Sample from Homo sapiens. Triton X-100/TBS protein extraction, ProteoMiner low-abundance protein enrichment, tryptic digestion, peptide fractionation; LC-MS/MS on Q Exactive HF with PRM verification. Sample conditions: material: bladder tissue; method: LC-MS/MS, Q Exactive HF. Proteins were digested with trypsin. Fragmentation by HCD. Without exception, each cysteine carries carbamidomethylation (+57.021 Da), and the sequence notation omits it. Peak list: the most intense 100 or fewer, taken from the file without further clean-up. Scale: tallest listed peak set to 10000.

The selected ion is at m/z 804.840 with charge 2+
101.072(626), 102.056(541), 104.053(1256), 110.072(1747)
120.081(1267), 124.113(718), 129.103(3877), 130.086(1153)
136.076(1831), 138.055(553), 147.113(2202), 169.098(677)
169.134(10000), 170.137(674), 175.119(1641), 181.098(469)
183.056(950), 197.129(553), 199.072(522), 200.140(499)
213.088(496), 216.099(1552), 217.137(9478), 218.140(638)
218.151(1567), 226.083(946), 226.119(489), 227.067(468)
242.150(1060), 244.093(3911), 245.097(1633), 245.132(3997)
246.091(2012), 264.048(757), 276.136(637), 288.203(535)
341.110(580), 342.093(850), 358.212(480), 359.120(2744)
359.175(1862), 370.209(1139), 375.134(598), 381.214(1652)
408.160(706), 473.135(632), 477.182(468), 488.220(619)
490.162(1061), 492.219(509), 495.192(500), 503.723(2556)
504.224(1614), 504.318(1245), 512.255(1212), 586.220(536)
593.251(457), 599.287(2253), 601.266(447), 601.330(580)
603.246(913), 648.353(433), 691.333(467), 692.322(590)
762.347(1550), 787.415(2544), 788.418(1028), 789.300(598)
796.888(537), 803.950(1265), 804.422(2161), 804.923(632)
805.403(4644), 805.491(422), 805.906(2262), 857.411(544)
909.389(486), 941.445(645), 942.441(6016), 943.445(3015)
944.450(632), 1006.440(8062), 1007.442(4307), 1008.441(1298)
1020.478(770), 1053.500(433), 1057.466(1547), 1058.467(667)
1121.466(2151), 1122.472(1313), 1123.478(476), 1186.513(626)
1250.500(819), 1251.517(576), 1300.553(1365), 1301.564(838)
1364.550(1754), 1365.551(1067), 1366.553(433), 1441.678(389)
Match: LMNEDPM(+15.99)YSMYAK - almost certain
Elemental formula: C69H105N15O23S3 | Theoretical neutral mass: 1607.6670 Da | Matched intensity: 58% | Bonds covered: 11 of 12 | From protein: Signal transducing adapter molecule 1 (STAM, Q92783) | Observed mass: 1607.665 Da | Residues whose order the peaks leave open: L1-M2
Matched peaks: 102.056 -> E immonium, 104.053 -> M immonium, 129.103 -> y1-H2O, 130.086 -> y1-NH3, 136.076 -> Y immonium, 147.113 -> y1, 200.140 -> y2-H2O, 217.137 -> a2, 218.140 -> a2 isotope, 218.151 -> y2, 245.132 -> b2, 341.110 -> internal-NED-H2O, 359.120 -> internal-NED, 359.175 -> b3, 375.134 -> internal-MNE, 381.214 -> y3, 408.160 -> internal-PM(+15.99)Y, 488.220 -> b4, 490.162 -> internal-MNED, 495.192 -> internal-PM(+15.99)YS, 503.723 -> y8²⁺, 504.224 -> y8²⁺ isotope, 512.255 -> y4, 586.220 -> b5-NH3, 599.287 -> y5, 603.246 -> b5, 762.347 -> y6, 789.300 -> internal-PM(+15.99)YSMY, 909.389 -> y7, 942.441 -> y8-CH4SO, 943.445 -> y8-CH4SO isotope, 944.450 -> y8-CH4SO 2nd isotope, 1006.440 -> y8, 1007.442 -> y8 isotope, 1008.441 -> y8 2nd isotope, 1057.466 -> y9-CH4SO, 1058.467 -> y9-CH4SO isotope, 1121.466 -> y9, 1122.472 -> y9 isotope, 1123.478 -> y9 2nd isotope, 1186.513 -> y10-CH4SO, 1250.500 -> y10, 1300.553 -> y11-CH4SO, 1301.564 -> y11-CH4SO isotope, 1364.550 -> y11, 1365.551 -> y11 isotope, 1366.553 -> y11 2nd isotope